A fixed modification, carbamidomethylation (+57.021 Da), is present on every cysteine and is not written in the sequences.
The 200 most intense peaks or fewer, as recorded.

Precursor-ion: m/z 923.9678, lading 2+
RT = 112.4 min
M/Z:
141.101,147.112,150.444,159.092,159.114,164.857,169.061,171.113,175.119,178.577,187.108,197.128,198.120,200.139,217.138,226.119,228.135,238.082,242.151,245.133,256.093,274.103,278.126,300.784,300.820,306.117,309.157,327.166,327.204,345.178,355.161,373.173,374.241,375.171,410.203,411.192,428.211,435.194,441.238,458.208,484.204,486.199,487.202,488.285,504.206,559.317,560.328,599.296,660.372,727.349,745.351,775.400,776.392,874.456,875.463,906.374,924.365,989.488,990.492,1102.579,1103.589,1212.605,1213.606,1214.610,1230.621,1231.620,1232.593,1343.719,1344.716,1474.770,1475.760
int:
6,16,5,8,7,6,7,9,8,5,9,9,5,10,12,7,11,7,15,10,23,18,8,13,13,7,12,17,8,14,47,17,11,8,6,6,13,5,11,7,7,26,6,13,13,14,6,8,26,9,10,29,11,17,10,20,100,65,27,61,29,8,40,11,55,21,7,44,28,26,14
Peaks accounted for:
147.112  y1 +K
374.241  y4 +GGL
488.285  y5 +N
559.317  y6 +A
660.372  y7 +T
775.400  y8 +D
874.456  y9 +V
989.488  y10 +D
1102.579  y11 +I
1230.621  y12 +Q
1343.719  y13 +L
1474.770  y14 +M
274.103  b3 +EGS
373.173  b4 +V
504.206  b5 +M
745.351  b7 +LQ
1212.605  y12-H2O
1213.606  y12-NH3
169.061  b2-H2O
256.093  b3-H2O
355.161  b4-H2O
486.199  b5-H2O
599.296  b6-H2O
727.349  b7-H2O
345.178  a4
159.114  int. SV-CO
171.113  int. GL
187.108  int. SV
217.138  int. ML-CO
228.135  int. GGL
242.151  int. LQ
245.133  int. ML
375.171  int. GSVM
487.202  b5-H2O M+1
875.463  y9 M+1
990.492  y10 M+1
1103.589  y11 M+1
1214.610  y12-NH3 M+1
1231.620  y12 M+1
1344.716  y13 M+1
Peptide: EGSVMLQIDVDTANGGLK 99%
Mods: none
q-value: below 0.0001
Measured neutral mass: 1845.921 Da

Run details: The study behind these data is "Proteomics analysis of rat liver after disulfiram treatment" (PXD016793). Source organism: Rattus norvegicus. Sample details: strain: Sprague-Dawley; material: liver; treatment: none (standard diet alone); dose: 0 mg/kg body weight; medium: standard diet; time: 12 weeks. The protease here was trypsin. The instrument was Q Exactive, and the fragmentation method was HCD.